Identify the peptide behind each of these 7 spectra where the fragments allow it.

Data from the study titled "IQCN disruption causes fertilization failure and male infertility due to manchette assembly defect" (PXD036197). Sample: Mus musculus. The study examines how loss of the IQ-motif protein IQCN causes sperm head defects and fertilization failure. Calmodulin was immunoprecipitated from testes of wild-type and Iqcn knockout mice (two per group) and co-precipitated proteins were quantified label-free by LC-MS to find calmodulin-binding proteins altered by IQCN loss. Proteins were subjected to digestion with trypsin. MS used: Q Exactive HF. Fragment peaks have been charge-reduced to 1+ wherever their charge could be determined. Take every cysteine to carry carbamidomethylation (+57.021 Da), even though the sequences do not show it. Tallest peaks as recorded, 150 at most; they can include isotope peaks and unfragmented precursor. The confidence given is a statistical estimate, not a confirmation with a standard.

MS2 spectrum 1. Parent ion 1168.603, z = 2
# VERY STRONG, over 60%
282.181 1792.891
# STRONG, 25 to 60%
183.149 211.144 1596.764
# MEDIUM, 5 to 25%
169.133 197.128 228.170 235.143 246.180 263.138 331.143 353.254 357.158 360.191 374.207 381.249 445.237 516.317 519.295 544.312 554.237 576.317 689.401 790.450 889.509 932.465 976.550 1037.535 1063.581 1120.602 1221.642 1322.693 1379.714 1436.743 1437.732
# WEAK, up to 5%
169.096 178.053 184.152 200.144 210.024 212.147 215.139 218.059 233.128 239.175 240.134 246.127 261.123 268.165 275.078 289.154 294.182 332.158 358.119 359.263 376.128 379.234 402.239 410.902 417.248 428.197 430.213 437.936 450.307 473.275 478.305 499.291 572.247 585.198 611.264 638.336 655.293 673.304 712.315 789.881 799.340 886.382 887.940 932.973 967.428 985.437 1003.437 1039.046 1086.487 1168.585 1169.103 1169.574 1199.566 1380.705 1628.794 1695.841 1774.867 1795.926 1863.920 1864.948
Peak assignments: 246.180 -> y2; 359.263 -> y3; 519.295 -> y4; 576.317 -> y5; 689.401 -> y6; 790.450 -> y7; 889.509 -> y8; 976.550 -> y9; 1063.581 -> y10; 1120.602 -> y11; 1221.642 -> y12; 1322.693 -> y13; 1379.714 -> y14; 1436.743 -> y15; 1596.764 -> y16; 1695.841 -> y17; 1792.891 -> y18; 1863.920 -> y19; 932.465 -> y19^2; 1037.535 -> y21^2; 263.138 -> b2; 360.191 -> b3; 473.275 -> b4; 544.312 -> b5; 228.170 -> y2-18; 789.881 -> y16-18^2; 1774.867 -> y18-18; 887.940 -> y18-18^2; 235.143 -> a2; 516.317 -> a5; 169.096 -> internal AP; 169.133 -> internal PV-28; 183.149 -> internal PL-28; 197.128 -> internal PV; 211.144 -> internal PL; 215.139 -> internal TL; 218.059 -> internal CG; 233.128 -> internal YP-28; 261.123 -> internal YP; 268.165 -> internal APV; 275.078 -> internal CGG; 282.181 -> internal PLA; 331.143 -> internal LGC; 357.158 -> internal PVC; 374.207 -> internal YPL; 376.128 -> internal CGGT; 379.234 -> internal PLAP; 381.249 -> internal LAPV; 428.197 -> internal APVC; 430.213 -> internal GCLV; 478.305 -> internal PLAPV; 572.247 -> internal PVCGGT; 638.336 -> internal PLAPVC; 184.152 -> internal PL-28 M+1; 212.147 -> internal PL M+1; 932.973 -> y19^2 M+1
Rank 1: VYPLAPVCGGTTGSSVTLGCLVK
Confidence: 99%
Cleavage: one end was not made by the enzyme

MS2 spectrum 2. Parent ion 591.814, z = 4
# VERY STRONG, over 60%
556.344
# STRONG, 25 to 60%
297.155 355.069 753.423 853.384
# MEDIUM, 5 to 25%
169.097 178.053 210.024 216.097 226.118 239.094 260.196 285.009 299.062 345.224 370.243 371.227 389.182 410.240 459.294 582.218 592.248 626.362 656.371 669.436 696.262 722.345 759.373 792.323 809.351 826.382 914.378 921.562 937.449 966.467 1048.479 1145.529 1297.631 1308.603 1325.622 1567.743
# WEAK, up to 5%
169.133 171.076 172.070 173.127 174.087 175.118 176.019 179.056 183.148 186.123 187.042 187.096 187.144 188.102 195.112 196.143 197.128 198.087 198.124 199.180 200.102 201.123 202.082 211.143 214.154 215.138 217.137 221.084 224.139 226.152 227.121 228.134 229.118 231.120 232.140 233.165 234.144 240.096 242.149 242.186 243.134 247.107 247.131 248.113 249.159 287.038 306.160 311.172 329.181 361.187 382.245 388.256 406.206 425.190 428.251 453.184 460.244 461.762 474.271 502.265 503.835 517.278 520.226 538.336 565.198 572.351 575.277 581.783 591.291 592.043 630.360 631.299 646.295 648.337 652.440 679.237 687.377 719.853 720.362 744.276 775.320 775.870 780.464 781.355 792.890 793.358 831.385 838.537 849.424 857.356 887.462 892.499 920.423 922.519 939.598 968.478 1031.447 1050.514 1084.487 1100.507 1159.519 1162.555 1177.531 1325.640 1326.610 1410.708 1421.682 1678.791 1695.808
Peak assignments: 260.196 -> y2; 388.256 -> y3; 459.294 -> y4; 556.344 -> y5; 669.436 -> y6; 202.082 -> b2; 453.184 -> b4; 582.218 -> b5; 696.262 -> b6; 809.351 -> b7; 937.449 -> b8; 1162.555 -> b10; 581.783 -> b10^2; 1325.622 -> b11; 719.853 -> b12^2; 1567.743 -> b13; 1695.808 -> b14; 242.186 -> y2-18; 370.243 -> y3-18; 371.227 -> y3-17; 780.464 -> y7-17; 565.198 -> b5-17; 679.237 -> b6-17; 792.323 -> b7-17; 920.423 -> b8-17; 1145.529 -> b10-17; 1308.603 -> b11-17; 1421.682 -> b12-17; 775.870 -> b13-17^2; 1678.791 -> b14-17; 174.087 -> a2; 425.190 -> a4; 781.355 -> a7; 1297.631 -> a11; 297.155 -> internal PAQ; 389.182 -> internal PQY; 410.240 -> internal QLPA; 502.265 -> internal PQYL; 517.278 -> internal KPQY
Rank 1: NSNHENLKPQYLEQLPAQLK
Confidence: 99%
Cleavage: one end was not made by the enzyme

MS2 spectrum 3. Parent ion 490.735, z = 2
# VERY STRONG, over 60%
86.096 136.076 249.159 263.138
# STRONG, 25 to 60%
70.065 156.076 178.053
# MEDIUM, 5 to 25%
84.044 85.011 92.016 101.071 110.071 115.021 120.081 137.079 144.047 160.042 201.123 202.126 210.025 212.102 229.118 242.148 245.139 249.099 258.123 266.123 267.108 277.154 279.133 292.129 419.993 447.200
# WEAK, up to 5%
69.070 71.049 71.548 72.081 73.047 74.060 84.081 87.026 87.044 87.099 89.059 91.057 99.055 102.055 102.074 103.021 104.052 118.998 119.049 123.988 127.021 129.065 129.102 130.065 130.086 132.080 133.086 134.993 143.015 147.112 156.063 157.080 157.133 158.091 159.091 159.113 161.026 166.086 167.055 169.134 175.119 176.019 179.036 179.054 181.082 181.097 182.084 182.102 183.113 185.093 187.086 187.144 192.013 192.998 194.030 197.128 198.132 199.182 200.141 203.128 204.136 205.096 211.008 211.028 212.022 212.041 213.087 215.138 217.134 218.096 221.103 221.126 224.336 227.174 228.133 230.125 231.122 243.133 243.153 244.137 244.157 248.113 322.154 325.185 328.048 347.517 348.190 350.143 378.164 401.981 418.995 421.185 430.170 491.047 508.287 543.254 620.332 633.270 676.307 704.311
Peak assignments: no ion series assigned
Rank 1: no confident match

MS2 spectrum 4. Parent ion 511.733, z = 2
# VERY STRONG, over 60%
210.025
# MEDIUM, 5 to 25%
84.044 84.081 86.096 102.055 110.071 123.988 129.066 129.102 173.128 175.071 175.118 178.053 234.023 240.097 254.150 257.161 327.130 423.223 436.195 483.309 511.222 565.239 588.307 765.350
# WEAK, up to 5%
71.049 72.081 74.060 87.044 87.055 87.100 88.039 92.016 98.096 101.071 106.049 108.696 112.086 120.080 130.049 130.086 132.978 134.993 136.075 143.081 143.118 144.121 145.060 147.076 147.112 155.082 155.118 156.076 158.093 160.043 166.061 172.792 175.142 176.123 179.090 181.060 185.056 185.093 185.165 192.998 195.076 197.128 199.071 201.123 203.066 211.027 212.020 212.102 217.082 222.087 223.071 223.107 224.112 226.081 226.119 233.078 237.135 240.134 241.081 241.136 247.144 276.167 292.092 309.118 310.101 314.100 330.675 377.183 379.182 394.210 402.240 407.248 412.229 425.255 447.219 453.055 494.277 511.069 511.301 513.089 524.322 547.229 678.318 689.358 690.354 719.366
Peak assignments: 175.118 -> y1; 276.167 -> y2; 436.195 -> y3; 565.239 -> y4; 678.318 -> y5; 765.350 -> y6; 447.219 -> y7^2; 158.093 -> y1-17; 547.229 -> y4-18; 240.097 -> b2-18; 241.081 -> b2-17; 327.130 -> b3-18; 102.055 -> a1; 74.060 -> imm. T; 84.044 -> imm. E-18; 86.096 -> imm. L/I; 101.071 -> imm. Q; 112.086 -> imm. R-17; 87.100 -> imm. L/I M+1; 176.123 -> y1 M+1
Rank 1: EQSIECTR
Confidence: 75%
Runners-up: QEISEM[Oxidation]NR - 25%
Different peptides fit this precursor.

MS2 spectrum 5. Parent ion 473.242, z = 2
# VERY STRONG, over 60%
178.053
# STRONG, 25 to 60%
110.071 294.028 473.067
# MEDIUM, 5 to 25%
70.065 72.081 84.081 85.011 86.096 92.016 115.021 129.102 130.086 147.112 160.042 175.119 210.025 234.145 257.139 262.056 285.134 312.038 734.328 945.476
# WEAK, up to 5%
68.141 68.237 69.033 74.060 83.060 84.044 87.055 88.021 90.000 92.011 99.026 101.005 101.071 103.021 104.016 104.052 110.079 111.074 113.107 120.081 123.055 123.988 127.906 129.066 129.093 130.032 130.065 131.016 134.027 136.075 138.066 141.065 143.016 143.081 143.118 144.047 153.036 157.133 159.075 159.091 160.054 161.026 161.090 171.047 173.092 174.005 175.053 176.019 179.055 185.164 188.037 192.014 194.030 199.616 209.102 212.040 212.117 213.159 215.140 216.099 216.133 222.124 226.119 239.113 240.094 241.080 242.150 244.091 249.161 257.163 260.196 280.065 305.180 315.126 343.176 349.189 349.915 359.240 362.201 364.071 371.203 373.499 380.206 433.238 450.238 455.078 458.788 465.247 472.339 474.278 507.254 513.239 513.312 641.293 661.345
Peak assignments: 147.112 -> y1; 234.145 -> y2; 305.180 -> y3; 362.201 -> y4; 433.238 -> y5; 661.345 -> y7; 285.134 -> b2; 513.239 -> b4; 641.293 -> b6; 129.102 -> y1-18; 130.086 -> y1-17; 216.133 -> y2-18; 173.092 -> y4-17^2; 380.206 -> b3-18; 257.139 -> a2; 945.476 -> precursor; 216.099 -> internal GAS; 244.091 -> internal DAG; 315.126 -> internal DAGA; 84.081 -> imm. K-17; 86.096 -> imm. L/I; 110.071 -> imm. H; 120.081 -> imm. F; 111.074 -> imm. H M+1
Rank 1: HFLDAGASK
Confidence: 85%
Runners-up: something else - 15%

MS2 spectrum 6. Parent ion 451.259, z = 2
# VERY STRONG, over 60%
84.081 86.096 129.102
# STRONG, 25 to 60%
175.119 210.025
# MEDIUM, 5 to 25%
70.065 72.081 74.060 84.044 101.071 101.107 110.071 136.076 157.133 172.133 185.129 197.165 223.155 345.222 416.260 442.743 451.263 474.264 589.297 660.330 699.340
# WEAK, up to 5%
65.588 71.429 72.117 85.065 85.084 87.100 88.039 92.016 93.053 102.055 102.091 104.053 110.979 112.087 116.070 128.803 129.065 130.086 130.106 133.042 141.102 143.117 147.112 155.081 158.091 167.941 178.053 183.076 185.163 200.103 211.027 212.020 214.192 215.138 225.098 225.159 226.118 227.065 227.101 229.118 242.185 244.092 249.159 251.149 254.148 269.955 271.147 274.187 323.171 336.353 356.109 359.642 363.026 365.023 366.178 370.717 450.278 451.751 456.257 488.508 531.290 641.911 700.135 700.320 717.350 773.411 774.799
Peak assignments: 175.119 -> y1; 416.260 -> y3; 531.290 -> y4; 660.330 -> y5; 773.411 -> y6; 242.185 -> b2; 158.091 -> y1-17; 225.159 -> b2-17; 101.107 -> a1; 214.192 -> a2; 442.743 -> precursor-17^2; 84.044 -> imm. E-18; 84.081 -> imm. K-17; 86.096 -> imm. L/I; 88.039 -> imm. D; 101.071 -> imm. Q; 102.055 -> imm. E; 112.087 -> imm. R-17; 85.084 -> imm. K-17 M+1; 87.100 -> imm. L/I M+1
Rank 1: KIEDLQR
Confidence: 70%
Runners-up: something else - 30%

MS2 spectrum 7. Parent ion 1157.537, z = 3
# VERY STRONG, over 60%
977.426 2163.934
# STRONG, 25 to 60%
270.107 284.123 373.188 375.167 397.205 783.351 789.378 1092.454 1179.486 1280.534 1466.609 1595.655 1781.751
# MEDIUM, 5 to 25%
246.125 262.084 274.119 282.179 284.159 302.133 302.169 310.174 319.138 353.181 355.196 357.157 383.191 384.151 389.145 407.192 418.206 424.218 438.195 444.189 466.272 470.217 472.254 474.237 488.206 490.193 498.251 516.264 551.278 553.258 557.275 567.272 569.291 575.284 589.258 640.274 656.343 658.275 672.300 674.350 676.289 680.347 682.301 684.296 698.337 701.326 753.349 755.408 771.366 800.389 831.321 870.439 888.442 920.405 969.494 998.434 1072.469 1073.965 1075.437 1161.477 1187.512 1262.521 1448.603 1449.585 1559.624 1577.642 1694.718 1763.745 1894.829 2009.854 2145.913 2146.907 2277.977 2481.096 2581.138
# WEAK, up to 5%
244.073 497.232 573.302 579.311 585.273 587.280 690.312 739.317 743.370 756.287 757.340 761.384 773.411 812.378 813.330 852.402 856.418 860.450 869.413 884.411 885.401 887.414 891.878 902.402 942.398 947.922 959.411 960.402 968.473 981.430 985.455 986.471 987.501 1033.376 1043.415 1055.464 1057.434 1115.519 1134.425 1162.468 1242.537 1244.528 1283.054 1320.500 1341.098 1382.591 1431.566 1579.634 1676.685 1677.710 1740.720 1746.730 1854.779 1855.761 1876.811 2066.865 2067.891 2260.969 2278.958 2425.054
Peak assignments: 310.174 -> y2; 424.218 -> y3; 553.258 -> y4; 682.301 -> y5; 783.351 -> y6; 920.405 -> y7; 977.426 -> y8; 1092.454 -> y9; 1179.486 -> y10; 1280.534 -> y11; 1466.609 -> y12; 1595.655 -> y13; 1694.718 -> y14; 1781.751 -> y15; 1894.829 -> y16; 947.922 -> y16^2; 2009.854 -> y17; 2066.865 -> y18; 2163.934 -> y19; 2277.977 -> y20; 2425.054 -> y21; 2581.138 -> y23; 302.133 -> b3; 516.264 -> b5; 676.289 -> b6; 789.378 -> b7; 888.442 -> b8; 407.192 -> y3-17; 902.402 -> y7-18; 959.411 -> y8-18; 960.402 -> y8-17; 1075.437 -> y9-17; 1161.477 -> y10-18; 1262.521 -> y11-18; 1448.603 -> y12-18; 1449.585 -> y12-17; 1577.642 -> y13-18; 1763.745 -> y15-18; 1876.811 -> y16-18; 2145.913 -> y19-18; 1073.965 -> y19-17^2; 2260.969 -> y20-17; 284.123 -> b3-18; 397.205 -> b4-18; 498.251 -> b5-18; 771.366 -> b7-18; 870.439 -> b8-18; 969.494 -> b9-18; 761.384 -> a7; 860.450 -> a8; 244.073 -> internal TC-18; 246.125 -> internal CL-28; 262.084 -> internal TC; 270.107 -> internal PGD; 274.119 -> internal CL; 284.159 -> internal SLT-18; 302.169 -> internal SLT; 319.138 -> internal GFN; 357.157 -> internal LTC-18; 373.188 -> internal CLV; 375.167 -> internal LTC; 383.191 -> internal PGDI; 384.151 -> internal NPGD; 418.206 -> internal VGFN; 472.254 -> internal CLVV; 474.237 -> internal TCLV; 490.193 -> internal WTSN[Deamidated]; 569.291 -> internal PGDISV; 2146.907 -> y19-18 M+1
Rank 1: DVSLTCLVVGFNPGDISVEWTSN[Deamidated]GHTEENYK picked at isotope +2
Confidence: 90%